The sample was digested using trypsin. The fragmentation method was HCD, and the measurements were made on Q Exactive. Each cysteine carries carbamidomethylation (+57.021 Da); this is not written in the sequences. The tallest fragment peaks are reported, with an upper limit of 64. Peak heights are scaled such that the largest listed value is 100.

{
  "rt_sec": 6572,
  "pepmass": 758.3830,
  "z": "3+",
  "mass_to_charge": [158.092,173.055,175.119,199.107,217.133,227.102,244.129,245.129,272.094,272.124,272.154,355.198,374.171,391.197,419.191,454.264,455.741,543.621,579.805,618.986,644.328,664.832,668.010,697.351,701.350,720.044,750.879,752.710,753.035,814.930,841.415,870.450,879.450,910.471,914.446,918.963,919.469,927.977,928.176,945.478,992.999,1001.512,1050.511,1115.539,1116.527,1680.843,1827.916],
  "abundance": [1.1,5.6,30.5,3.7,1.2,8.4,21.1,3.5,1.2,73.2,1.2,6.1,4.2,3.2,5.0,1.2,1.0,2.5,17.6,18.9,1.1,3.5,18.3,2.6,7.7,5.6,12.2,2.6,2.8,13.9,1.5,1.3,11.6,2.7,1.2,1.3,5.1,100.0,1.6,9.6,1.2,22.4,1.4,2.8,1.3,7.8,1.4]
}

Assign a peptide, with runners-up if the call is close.
DGVFPEKVNEGRPMVNTIDR (secure)

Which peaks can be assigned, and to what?
175.119 (y1 +R), 945.478 (y8), 579.805 (y10++ +GR), 644.328 (y11++ +E), 701.350 (y12++ +N), 750.879 (y13++ +V), 814.930 (y14++ +K), 879.450 (y15++ +E), 927.977 (y16++ +P), 1001.512 (y17++ +F), 668.010 (y17+++), 720.044 (y19+++ +GV), 173.055 (b2 +DG), 272.124 (b3 +V), 419.191 (b4 +F), 1115.539 (b10), 664.832 (b12++ +GR), 158.092 (y1-NH3), 870.450 (y15-H2O++), 918.963 (y16-H2O++), 919.469 (y16-NH3++), 992.999 (y17-NH3++), 244.129 (a3), 391.197 (a4), 752.710 (p-NH3+++), 199.107 (int PE-CO), 217.133 (int FP-CO), 227.102 (int PE), 245.129 (int FP), 355.198 (int PEK), 374.171 (int FPE), 454.264 (int PEKV), 697.351 (int PEKVNE)